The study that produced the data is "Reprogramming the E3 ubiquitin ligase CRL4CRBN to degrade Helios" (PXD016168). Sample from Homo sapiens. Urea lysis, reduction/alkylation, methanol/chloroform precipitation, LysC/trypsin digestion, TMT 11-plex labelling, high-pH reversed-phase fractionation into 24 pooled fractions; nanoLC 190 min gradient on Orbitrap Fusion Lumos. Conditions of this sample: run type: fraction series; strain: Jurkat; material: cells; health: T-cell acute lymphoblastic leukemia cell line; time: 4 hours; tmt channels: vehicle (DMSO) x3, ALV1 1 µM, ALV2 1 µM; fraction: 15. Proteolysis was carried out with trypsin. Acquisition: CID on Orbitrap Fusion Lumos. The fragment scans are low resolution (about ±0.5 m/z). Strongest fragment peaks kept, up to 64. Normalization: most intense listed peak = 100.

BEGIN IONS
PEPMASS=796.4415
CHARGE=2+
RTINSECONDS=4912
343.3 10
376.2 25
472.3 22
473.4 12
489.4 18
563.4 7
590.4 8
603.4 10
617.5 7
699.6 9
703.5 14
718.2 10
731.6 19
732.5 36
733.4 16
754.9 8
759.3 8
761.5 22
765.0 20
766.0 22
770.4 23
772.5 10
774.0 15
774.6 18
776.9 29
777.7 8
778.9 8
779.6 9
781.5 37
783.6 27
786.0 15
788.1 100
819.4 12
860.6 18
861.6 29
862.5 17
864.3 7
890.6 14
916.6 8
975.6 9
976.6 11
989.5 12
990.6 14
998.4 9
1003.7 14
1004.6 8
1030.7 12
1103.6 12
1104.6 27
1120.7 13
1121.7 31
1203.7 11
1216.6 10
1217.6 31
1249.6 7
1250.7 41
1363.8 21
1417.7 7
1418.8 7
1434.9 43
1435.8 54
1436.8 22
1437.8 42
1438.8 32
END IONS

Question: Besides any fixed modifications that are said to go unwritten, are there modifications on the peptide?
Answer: Yes (a TMT 6/10/11-plex tag on the N-terminus and a TMT 6/10/11-plex tag on K9).

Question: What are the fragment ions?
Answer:
376.2,y1 +K[TMT6plex]
489.4,y2 +L
617.5,y3 +Q
731.6,y4 +N
860.6,y5 +E
989.5,y6 +E
1120.7,y7 +M
1249.6,y8 +E
343.3,b1 +[TMT6plex]-L
472.3,b2 +E
603.4,b3 +M
732.5,b4 +E
861.6,b5 +E
975.6,b6 +N
1103.6,b7 +Q
1216.6,b8 +L
733.4,b4 iso1
862.5,b5 iso1

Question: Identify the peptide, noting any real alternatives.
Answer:
1. [TMT6plex]-LEMEENQLK[TMT6plex] | 0.99